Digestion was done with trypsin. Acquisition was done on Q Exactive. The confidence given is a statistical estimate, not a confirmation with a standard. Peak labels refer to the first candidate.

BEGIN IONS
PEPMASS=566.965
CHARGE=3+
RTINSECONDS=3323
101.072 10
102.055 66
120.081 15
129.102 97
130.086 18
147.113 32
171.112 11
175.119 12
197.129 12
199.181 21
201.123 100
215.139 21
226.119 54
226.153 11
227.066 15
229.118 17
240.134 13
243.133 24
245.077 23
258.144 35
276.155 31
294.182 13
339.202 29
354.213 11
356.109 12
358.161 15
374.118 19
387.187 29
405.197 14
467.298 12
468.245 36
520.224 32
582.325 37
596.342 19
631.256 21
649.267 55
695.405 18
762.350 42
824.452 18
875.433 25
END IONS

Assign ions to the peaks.
Imm-Q (101.072); Imm-E (102.055); y1-18 (129.102); y1-17 (130.086); y1 (147.113); a2 (201.123); int. LE-28 (215.139); int. PQ (226.119); int. KP (226.153); int. ED-18 (227.066); b2 (229.118); int. LE (243.133); int. ED (245.077); y2-18 (258.144); y2 (276.155); b3-18 (339.202); int. KPQ (354.213); int. EDE-18 (356.109); int. IED (358.161); int. EDE (374.118); y3-18 (387.187); y3 (405.197); int. IKPQ (467.298); int. PQLE (468.245); y4 (520.224); b5 (582.325); y5-18 (631.256); y5 (649.267); b6 (695.405); y6 (762.350); b7 (824.452); y7 (875.433)

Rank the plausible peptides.
DIKPQLELIEDEEK, very high

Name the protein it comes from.
Microtubule-associated protein 1B (Map1b, P14873), residues 850 to 863.